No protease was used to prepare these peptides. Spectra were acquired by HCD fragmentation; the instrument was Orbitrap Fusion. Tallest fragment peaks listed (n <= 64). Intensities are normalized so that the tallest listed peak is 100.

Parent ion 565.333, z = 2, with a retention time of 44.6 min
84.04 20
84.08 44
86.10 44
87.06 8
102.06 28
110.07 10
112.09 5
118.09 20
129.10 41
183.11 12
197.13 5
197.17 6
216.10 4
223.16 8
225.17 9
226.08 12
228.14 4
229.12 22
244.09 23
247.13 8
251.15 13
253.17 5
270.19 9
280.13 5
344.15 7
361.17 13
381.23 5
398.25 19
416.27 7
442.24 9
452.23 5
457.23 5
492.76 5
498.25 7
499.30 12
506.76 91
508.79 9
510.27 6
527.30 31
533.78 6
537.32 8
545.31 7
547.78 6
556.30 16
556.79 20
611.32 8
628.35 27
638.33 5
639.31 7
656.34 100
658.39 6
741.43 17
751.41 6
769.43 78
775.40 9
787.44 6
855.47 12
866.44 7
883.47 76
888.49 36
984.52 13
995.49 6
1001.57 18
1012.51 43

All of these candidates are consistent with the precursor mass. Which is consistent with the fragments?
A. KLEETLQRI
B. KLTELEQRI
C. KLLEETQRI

The peptide is KLTELEQRI (B).

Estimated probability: 99%
Ion assignments: 416.27 -> y3, 545.31 -> y4, 658.39 -> y5, 787.44 -> y6, 888.49 -> y7, 1001.57 -> y8, 527.30 -> y4-H2O, 769.43 -> y6-H2O, 84.04 -> immonium E-H2O, 84.08 -> immonium K-NH3, 86.10 -> immonium L/I, 102.06 -> immonium E, 112.09 -> immonium R-NH3
Likely co-fragmented peptide: RLQEEINEV/2 at m/z 565.30, with 118.09 -> y1, 247.13 -> y2, 270.19 -> b2, 361.17 -> y3, 398.25 -> b3, 656.34 -> b5, 883.47 -> b7, 1012.51 -> b8